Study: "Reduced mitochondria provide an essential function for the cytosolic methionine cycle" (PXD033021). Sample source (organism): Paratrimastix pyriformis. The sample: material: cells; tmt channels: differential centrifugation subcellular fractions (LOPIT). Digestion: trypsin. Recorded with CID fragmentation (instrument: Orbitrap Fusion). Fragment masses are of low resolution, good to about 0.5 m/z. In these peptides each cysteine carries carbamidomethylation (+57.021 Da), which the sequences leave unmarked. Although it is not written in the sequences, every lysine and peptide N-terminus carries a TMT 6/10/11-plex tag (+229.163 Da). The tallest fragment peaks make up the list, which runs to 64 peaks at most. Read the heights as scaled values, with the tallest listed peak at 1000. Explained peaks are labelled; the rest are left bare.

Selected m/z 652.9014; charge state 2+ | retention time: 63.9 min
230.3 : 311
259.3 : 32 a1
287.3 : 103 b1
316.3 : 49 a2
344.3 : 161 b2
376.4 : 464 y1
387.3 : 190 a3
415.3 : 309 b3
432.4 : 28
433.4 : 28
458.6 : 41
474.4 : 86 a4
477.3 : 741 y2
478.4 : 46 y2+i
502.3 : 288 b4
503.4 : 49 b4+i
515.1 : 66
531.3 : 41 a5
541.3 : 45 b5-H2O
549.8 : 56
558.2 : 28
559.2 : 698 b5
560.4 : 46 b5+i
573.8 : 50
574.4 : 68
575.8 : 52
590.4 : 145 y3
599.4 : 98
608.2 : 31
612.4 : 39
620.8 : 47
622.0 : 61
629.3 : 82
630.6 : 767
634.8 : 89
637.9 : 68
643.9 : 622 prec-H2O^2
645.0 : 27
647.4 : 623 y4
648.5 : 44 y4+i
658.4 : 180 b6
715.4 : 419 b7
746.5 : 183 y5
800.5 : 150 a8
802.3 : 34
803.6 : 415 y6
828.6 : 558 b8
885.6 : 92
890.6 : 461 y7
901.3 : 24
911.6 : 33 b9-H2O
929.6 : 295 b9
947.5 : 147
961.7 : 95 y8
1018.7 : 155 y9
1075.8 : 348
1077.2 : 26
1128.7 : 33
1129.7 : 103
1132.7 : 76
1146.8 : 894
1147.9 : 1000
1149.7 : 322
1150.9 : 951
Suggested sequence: GGASGVGITK [almost certain, 99%]
Formula: C51[13C]8H103N13[15N]2O17; Precursor error: +1.3 ppm; Bonds covered: 9 of 9; Protein match: Syntaxin 8 (PAPYR_7287, A0ABQ8UJ22); Protein's organism: Paratrimastix pyriformis; Measured neutral mass: 1303.788 Da